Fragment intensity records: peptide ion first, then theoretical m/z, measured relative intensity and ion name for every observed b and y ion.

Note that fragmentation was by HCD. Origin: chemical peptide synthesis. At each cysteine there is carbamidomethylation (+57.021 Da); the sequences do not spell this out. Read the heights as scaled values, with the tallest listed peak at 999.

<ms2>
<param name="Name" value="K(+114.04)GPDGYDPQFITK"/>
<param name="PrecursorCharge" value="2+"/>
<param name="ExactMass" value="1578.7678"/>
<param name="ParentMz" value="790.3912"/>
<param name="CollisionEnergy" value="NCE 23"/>
<mzs>147.113 248.160 300.167 361.245 508.313 512.246 569.268 610.273 640.812 666.815 717.338 732.331 733.424 847.358 848.451 1011.515 1068.536 1072.469 1219.538 1280.616 1332.622 1337.637 1433.670</mzs>
<intensities>120 270 370 130 110 340 80 70 230 50 80 210 999 769 150 90 410 100 150 579 270 110 60</intensities>
<ann>"y1" "y2" "b2" "y3" "y4" "b4" "b5" "b10 2+" "y11 2+" "b11 2+" "b12 2+" "b6" "y6" "b7" "y7" "y8" "y9" "b9" "b10" "y11" "b11" "y12" "b12"</ann>
</ms2>

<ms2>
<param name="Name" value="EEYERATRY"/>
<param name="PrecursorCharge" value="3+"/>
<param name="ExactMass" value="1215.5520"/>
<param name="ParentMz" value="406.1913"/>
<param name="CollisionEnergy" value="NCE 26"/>
<mzs>182.081 333.688 398.209 439.230 479.741 510.267 544.262</mzs>
<intensities>20 210 599 40 999 60 150</intensities>
<ann>"y1" "y5 2+" "y6 2+" "y3" "y7 2+" "y4" "y8 2+"</ann>
</ms2>

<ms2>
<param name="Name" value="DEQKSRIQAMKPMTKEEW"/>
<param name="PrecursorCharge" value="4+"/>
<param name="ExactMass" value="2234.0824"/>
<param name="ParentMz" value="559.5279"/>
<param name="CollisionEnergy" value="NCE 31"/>
<mzs>205.097 245.077 372.685 373.135 429.227 460.713 471.582 493.257 515.262 524.760 528.775 548.945 549.950 578.960 591.643 594.296 621.659 625.799 634.657 658.343 664.345 677.671 692.325 707.359 823.365 920.418 1056.543 1187.584</mzs>
<intensities>838 543 118 132 59 999 176 132 132 73 353 44 88 602 191 353 543 73 279 602 411 749 426 59 220 573 59 118</intensities>
<ann>"y1" "b2" "b6 2+" "b3" "b7 2+" "y7 2+" "b12 3+" "b8 2+" "b13 3+" "y8 2+" "b9 2+" "b14 3+" "y13 3+" "y14 3+" "b15 3+" "b10 2+" "y15 3+" "y10 2+" "b16 3+" "b11 2+" "y16 3+" "b17 3+" "y5" "y17 3+" "y6" "y7" "b9" "b10"</ann>
</ms2>

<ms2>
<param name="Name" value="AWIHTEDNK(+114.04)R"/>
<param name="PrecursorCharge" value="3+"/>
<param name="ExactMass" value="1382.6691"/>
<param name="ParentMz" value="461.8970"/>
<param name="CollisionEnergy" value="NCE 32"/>
<mzs>175.119 209.132 258.124 417.257 507.242 531.300 563.784 609.314 646.327 656.823 775.369 876.417 1013.476</mzs>
<intensities>150 20 360 100 789 180 280 30 220 110 260 999 180</intensities>
<ann>"y1" "y2 2+" "b2" "y2" "y7 2+" "y3" "y8 2+" "b5" "y4" "y9 2+" "y5" "y6" "y7"</ann>
</ms2>